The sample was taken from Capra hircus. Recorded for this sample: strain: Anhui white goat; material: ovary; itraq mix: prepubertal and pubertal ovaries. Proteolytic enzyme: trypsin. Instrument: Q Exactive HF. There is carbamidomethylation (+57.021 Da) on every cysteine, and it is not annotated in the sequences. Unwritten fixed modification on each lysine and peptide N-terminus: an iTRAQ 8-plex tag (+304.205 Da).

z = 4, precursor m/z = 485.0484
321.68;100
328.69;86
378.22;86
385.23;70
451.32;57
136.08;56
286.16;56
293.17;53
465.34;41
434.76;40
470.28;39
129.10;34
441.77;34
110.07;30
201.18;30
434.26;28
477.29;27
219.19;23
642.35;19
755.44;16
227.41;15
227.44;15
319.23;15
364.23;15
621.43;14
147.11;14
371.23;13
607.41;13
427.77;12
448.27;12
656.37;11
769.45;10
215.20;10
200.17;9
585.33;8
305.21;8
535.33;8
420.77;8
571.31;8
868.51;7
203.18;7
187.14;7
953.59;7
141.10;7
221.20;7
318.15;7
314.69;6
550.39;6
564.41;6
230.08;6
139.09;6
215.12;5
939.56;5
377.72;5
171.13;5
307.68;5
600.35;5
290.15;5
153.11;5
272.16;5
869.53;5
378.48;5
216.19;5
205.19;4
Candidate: unidentified
Observed mass: 1936.164 Da